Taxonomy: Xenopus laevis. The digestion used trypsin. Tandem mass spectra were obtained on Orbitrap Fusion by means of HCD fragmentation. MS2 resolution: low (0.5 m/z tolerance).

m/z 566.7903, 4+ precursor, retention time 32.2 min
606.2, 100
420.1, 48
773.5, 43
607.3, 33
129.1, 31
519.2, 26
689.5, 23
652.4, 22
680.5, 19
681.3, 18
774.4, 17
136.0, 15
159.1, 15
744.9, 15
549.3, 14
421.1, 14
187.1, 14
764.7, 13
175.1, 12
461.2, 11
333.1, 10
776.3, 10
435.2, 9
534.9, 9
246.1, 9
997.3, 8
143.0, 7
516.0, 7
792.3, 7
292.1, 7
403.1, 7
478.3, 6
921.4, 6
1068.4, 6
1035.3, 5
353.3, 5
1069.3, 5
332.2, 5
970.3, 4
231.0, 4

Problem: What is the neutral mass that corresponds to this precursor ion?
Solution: The value is 2263.132 Da, the product of (m/z − 1.00728) and 4.

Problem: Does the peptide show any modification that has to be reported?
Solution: No.

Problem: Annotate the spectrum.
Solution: 175.1 (y1) | 246.1 (y2) | 333.1 (y3) | 420.1 (y4) | 519.2 (y5) | 606.2 (y6) | 776.3 (y8) | 187.1 (b2) | 478.3 (b4) | 549.3 (b5) | 652.4 (b13²⁺) | 435.2 (b13³⁺) | 744.9 (b15²⁺) | 773.5 (b16²⁺) | 516.0 (b16³⁺) | 403.1 (y4-NH3) | 332.2 (b3-H2O) | 461.2 (b4-NH3) | 159.1 (a2) | 136.0 (immonium Y) | 421.1 (y4 iso1) | 607.3 (y6 iso1)

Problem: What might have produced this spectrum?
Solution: VSYKAPSVHGGYGGQGISVSSAR
Confidence in the match: secure